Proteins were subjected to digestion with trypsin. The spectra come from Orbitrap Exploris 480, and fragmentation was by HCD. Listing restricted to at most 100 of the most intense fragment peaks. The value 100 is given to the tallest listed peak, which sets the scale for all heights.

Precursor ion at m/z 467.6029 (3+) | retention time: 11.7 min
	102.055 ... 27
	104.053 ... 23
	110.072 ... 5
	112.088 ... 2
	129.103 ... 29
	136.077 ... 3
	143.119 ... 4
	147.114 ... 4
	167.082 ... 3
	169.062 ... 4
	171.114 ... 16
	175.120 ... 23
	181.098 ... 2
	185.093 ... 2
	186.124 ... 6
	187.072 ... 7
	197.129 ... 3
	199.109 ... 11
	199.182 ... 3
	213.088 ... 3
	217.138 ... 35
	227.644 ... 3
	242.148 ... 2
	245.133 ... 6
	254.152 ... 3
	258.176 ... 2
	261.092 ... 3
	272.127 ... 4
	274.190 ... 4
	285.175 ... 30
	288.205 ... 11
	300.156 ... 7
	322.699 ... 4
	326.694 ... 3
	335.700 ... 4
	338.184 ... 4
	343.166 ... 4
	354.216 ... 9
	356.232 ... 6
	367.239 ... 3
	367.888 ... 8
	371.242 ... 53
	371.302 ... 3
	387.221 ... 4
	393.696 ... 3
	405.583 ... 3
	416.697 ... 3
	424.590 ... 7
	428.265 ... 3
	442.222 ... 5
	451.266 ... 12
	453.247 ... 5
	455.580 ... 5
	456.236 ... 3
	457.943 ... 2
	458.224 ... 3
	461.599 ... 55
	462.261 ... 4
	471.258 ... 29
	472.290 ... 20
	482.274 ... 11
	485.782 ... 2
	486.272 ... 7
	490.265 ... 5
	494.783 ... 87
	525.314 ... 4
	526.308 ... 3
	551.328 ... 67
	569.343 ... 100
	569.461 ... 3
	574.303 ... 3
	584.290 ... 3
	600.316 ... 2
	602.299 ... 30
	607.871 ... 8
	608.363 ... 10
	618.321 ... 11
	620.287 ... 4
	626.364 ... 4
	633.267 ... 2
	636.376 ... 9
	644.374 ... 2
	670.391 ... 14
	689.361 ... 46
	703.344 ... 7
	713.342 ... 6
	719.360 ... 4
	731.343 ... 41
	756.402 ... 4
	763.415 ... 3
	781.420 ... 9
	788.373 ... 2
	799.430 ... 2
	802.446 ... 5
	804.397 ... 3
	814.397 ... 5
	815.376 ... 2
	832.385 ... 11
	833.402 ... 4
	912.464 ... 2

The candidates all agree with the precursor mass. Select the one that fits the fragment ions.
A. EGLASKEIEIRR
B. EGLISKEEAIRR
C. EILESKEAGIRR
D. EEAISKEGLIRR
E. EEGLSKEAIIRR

Answer: B

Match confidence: firm, 99%
Annotated peaks: 102.06 a1, 112.09 immonium R-NH3, 169.06 b2-H2O, 175.12 y1, 187.07 b2, 258.18 y4 2+, 300.16 b3, 322.70 y5 2+, 367.89 y9 3+, 387.22 y6 2+, 405.58 y10 3+, 424.59 y11 3+, 451.27 y7 2+, 458.22 internal KEEA, 461.60 parent-H2O 3+, 485.78 y8-H2O 2+, 486.27 y8-NH3 2+, 494.78 y8 2+, 551.33 y9 2+, 607.87 y10 2+, 626.36 y5-H2O, 636.38 y11 2+, 644.37 y5, 756.40 y6-NH3
Likely interfering peptide: KAGVDMETPTPVR, 3+, precursor 467.58. Ions: 274.19 y2, 356.23 b4, 371.24 y3, 471.26 b5, 472.29 y4, 569.34 y5, 602.30 b6, 670.39 y6, 731.34 b7, 799.43 y7